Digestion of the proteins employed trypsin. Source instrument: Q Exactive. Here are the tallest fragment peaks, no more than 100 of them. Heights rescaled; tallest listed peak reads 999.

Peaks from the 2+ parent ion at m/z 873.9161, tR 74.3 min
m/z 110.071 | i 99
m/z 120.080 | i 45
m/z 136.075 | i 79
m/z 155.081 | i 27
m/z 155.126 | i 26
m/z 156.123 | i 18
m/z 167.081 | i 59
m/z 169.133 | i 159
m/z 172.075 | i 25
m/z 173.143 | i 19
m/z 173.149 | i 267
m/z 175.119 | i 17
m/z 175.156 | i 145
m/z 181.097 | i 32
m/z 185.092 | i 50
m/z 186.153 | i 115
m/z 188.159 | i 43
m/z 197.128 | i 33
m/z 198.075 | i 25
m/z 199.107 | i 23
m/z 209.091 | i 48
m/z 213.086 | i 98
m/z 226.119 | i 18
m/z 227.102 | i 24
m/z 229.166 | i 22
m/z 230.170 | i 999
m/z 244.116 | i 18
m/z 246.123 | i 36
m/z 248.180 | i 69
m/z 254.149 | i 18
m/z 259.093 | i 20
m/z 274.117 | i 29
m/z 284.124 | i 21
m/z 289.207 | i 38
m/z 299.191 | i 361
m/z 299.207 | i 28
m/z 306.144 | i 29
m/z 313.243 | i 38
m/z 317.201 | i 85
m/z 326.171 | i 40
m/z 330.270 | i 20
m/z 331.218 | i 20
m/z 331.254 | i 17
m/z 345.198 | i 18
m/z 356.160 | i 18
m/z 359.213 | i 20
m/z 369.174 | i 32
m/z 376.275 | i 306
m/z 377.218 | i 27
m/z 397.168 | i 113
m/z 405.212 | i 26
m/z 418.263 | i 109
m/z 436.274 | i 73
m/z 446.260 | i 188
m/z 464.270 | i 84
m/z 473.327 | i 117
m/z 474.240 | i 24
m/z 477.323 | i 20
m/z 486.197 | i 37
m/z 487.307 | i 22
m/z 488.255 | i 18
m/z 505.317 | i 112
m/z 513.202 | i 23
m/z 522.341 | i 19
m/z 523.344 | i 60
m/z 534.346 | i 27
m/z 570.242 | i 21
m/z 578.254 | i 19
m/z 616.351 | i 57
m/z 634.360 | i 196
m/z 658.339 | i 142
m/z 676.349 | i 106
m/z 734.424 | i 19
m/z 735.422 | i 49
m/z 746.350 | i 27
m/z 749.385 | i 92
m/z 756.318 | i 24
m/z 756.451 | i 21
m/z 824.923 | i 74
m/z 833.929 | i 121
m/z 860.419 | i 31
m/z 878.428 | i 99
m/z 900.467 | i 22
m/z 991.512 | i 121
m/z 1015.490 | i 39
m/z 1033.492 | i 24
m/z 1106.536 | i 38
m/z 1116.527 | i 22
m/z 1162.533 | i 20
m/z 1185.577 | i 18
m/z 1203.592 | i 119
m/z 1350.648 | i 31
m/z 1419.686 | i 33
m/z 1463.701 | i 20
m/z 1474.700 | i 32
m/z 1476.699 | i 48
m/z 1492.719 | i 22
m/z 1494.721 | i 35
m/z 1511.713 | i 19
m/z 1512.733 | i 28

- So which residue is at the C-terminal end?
  Lysine, i.e. K.

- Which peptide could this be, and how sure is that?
  [TMT6plex]-S[Phospho]FPDIEDEEK[TMT6plex] [very high, 99%]

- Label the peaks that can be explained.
  230.17 (whole tag), 376.28 (y1), 634.36 (y3), 446.26 (b2-H3PO4), 658.34 (b4-H3PO4), 991.51 (y6), 1203.59 (y8), 397.17 (b1), 505.32 (y2), 878.43 (y5), 749.39 (y4), 824.92 (p-H3PO4 2+), 616.35 (y3-H2O), 120.08 (imm F), 326.17 (int. PDI), 1015.49 (b7-H3PO4), 1106.54 (y7), 369.17 (a1), 1350.65 (y9), 860.42 (y5-H2O), 756.32 (b4), 900.47 (b6-H3PO4), 487.31 (y2-H2O), 570.24 (int. PDIED), 1185.58 (y8-H2O)